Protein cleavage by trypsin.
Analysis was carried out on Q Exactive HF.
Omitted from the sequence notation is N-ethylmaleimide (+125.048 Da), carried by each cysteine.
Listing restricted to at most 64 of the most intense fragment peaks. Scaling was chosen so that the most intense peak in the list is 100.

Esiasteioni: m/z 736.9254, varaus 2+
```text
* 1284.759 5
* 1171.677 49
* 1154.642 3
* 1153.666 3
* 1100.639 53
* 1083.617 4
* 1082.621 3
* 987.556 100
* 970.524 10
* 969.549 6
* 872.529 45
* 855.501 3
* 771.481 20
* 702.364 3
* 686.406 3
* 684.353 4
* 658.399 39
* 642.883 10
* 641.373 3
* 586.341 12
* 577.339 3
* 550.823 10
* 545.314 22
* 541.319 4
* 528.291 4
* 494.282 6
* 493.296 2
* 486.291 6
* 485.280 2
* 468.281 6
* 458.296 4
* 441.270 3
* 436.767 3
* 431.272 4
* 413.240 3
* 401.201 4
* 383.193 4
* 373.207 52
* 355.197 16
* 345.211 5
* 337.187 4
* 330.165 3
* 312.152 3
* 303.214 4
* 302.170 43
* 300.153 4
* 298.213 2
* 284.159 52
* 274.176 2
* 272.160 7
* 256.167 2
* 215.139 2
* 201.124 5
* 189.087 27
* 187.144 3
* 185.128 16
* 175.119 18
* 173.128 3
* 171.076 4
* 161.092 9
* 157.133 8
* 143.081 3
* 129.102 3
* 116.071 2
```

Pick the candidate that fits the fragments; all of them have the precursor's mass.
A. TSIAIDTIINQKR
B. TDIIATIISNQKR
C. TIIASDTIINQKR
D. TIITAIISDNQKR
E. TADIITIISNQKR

Selected: A, TSIAIDTIINQKR.

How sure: 99%
Annotated peaks:
175.12: y1
303.21: y2
431.27: y3
545.31: y4
658.40: y5
771.48: y6
872.53: y7
436.77: y7^2
987.56: y8
494.28: y8^2
1100.64: y9
550.82: y9^2
1171.68: y10
586.34: y10^2
1284.76: y11
642.88: y11^2
686.41: y12^2
189.09: b2
302.17: b3
373.21: b4
486.29: b5
702.36: b7
528.29: y4-NH3
641.37: y5-NH3
855.50: y7-NH3
969.55: y8-H2O
970.52: y8-NH3
485.28: y8-H2O^2
1082.62: y9-H2O
1083.62: y9-NH3
1153.67: y10-H2O
1154.64: y10-NH3
577.34: y10-H2O^2
171.08: b2-H2O
284.16: b3-H2O
355.20: b4-H2O
468.28: b5-H2O
684.35: b7-H2O
161.09: a2
274.18: a3
345.21: a4
458.30: a5
157.13: IA-CO internal
173.13: SI-CO internal
185.13: IA internal
187.14: TI-CO internal
201.12: SI internal
215.14: TI internal
272.16: SIA internal
298.21: IAI internal
300.15: AID internal
312.15: IDT-H2O internal
330.17: IDT internal
401.20: AIDT internal
413.24: IAID internal